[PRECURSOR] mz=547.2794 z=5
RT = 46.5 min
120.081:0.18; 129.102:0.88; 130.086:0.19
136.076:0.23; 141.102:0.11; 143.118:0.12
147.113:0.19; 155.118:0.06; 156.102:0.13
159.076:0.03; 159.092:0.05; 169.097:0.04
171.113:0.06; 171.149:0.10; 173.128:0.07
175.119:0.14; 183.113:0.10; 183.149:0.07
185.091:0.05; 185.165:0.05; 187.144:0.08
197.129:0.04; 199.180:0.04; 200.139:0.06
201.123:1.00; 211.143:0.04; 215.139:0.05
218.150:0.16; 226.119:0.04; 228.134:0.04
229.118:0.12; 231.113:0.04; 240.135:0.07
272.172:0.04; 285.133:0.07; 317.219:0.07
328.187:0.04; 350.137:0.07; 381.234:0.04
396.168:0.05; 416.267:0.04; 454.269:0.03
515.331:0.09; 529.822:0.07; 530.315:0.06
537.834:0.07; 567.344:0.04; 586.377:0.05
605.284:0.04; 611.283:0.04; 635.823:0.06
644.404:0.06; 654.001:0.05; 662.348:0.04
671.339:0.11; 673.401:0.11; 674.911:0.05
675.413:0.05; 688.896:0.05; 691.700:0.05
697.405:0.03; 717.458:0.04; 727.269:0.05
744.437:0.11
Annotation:
y1 +K 147.113
y2 +A 218.150
y3 +V 317.219
y6 +DLV 644.404
y10++ 567.344
y12++ +KD 688.896
b2 +DI 229.118
y1-H2O 129.102
y1-NH3 130.086
y2-H2O 200.139
a2 201.123
internal-DLV 328.187
internal-PLKD 454.269
imm. F 120.081
Candidate peptides:
1. DIQFHTDDSSPLKDIM[+15.9949]TKDLVVAK	fairly confident
Modifications: oxidation on M16
Chemical formula: C119H194N30O41S
Precursor mass error: -4.8 ppm
Measured neutral mass: 2731.361 Da
Order taken from the database: D1-I2, Q3-L12, K13-D14, I15-K18, D19-V21

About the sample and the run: Proteins were subjected to digestion with trypsin. Data were collected with HCD fragmentation on Q Exactive.